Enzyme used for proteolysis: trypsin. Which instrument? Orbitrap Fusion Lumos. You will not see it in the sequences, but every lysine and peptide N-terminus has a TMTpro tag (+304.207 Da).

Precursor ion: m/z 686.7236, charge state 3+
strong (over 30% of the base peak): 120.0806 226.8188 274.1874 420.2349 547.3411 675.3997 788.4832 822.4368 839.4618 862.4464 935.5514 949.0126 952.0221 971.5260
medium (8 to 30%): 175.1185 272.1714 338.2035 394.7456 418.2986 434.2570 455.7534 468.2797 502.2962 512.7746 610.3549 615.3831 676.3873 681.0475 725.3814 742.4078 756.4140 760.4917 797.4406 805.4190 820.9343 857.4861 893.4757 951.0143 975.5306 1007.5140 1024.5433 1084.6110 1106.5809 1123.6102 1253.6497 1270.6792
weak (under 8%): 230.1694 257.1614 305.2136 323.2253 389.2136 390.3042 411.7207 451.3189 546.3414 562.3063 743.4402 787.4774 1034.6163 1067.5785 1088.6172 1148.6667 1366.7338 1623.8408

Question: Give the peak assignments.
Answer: 120.08 imm(F), 175.12 y1, 272.17 y2, 305.21 tag ion, 390.30 a1, 411.72 y7-NH3 2+, 418.30 b1, 420.23 y7 2+, 455.75 y8 2+, 512.77 y9 2+, 547.34 b2, 562.31 y10 2+, 675.40 b3, 681.05 parent-NH3 3+, 725.38 y6-NH3, 742.41 y6, 756.41 y13 2+, 760.49 a4, 788.48 b4, 820.93 y14 2+, 822.44 y7-NH3, 839.46 y7, 893.48 y8-NH3, 935.55 b5, 1007.51 y9-NH3, 1024.54 y9, 1034.62 b6, 1106.58 y10-NH3, 1123.61 y10, 1148.67 b7, 1253.65 y11-NH3, 1270.68 y11, 1366.73 y12-NH3, 1623.84 y14-NH3

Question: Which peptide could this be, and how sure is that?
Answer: IEQIFVNAPAGWRPR (prob. 0.99)
Likely interfering peptide: EIEEGLINNQILDVR [z=3] - 274.19 y2, 389.21 y3, 502.30 y4, 615.38 y5, 676.39 b3, 743.44 y6, 857.49 y7, 862.45 b5, 971.53 y8, 975.53 b6, 1084.61 y9, 1088.62 b7